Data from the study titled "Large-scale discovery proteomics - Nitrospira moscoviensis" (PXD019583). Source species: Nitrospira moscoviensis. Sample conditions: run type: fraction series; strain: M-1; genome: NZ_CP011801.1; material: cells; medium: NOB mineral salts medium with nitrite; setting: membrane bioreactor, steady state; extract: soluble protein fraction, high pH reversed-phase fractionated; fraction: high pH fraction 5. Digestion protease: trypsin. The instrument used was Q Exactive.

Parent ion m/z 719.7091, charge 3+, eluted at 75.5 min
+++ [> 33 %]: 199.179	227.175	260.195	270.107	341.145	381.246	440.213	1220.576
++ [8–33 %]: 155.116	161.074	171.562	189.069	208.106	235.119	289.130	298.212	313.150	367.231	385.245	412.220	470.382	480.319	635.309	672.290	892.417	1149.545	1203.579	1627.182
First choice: ILATVPGDAVAGTVEQNTC(+57.02)KL
Probability: 0.90
PTMs: carbamidomethylation on C19; Monoisotopic mass: 2156.1147 Da; Matched intensity: 71%; Bond coverage: 7 of 20; Protein match: Putative Leu/Ile/Val-binding protein, periplasmic-binding component of ABC transport system (NITMOv2_0197, A0A0K2G7P8); Neutral mass: 2156.105 Da; Residues whose order the peaks leave open: T4-V10, G12-V14, E15-Q16, N17-C19, K20-L21
Fragment assignments: y2 260.195, y5 635.309, y7 892.417, y10 1149.545, y11 1220.576, b2 227.175, b3 298.212, y11-NH3 1203.579, b4-H2O 381.246, b5-H2O 480.319, a2 199.179, PGD internal 270.107, C(+57.02)K internal 289.130, PGDA internal 341.145, PGDAV internal 440.213